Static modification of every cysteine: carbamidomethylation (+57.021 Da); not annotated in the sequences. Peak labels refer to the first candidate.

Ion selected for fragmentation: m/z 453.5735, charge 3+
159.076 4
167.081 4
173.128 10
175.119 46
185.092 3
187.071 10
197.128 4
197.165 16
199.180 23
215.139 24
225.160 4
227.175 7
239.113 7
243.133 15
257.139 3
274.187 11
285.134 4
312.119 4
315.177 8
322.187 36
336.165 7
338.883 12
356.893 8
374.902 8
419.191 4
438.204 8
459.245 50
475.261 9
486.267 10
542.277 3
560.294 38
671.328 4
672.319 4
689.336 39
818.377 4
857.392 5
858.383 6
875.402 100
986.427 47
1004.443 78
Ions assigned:
175.119 → y1 +R
322.187 → y2 +F
459.245 → y3 +H
560.294 → y4 +T
689.336 → y5 +E
818.377 → y6 +E
875.402 → y7 +G
438.204 → y7++
1004.443 → y8 +E
671.328 → y5-H2O
336.165 → y5-H2O++
857.392 → y7-H2O
986.427 → y8-H2O
225.160 → b2-NH3
159.076 → internal EG-CO
187.071 → internal EG
199.180 → internal LL-CO
215.139 → internal LE-CO
227.175 → internal LL
239.113 → internal TH
243.133 → internal LE
257.139 → internal HF-CO
285.134 → internal HF
Possible sequences:
1. KLLEGEETHFR (very strong, 99%)
Chemical formula: C60H95N17O19
Mass error: -0.3 ppm
Bond coverage: 8 of 10
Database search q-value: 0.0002
Order not fixed by the main ion series: K1-L3

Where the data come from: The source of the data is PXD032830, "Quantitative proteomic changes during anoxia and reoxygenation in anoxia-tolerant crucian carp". Experimental condition: organism: Carassius carassius. The enzyme used for digestion was trypsin. Source instrument: Q Exactive.